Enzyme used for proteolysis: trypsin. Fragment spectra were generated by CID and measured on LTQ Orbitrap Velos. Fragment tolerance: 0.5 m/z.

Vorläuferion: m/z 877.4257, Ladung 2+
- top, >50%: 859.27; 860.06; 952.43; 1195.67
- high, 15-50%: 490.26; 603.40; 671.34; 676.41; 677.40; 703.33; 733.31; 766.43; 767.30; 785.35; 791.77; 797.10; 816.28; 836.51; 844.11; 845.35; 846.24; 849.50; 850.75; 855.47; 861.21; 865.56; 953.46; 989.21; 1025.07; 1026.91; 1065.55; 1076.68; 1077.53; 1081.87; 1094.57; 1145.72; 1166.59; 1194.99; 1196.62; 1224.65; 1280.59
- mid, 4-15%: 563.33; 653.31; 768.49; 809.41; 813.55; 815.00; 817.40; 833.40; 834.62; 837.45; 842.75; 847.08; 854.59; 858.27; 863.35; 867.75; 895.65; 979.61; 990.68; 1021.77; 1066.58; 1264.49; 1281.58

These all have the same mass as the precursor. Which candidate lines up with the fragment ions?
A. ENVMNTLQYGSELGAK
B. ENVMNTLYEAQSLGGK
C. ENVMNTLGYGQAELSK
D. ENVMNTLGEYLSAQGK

Option D: ENVMNTLGEYLSAQGK. The b and y ions that match come to 4 for A, 5 for B, 6 for C and 10 for D.

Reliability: almost certain
Explained peaks: 490.26 is y5, 603.40 is y6, 671.34 is b6-H2O, 766.43 is y7, 785.35 is b7-NH3, 859.27 is b8, 952.43 is y9, 953.46 is y9 iso1, 1065.55 is y10, 1066.58 is y10 iso1, 1166.59 is y11, 1264.49 is b11, 1280.59 is y12, 1281.58 is y12 iso1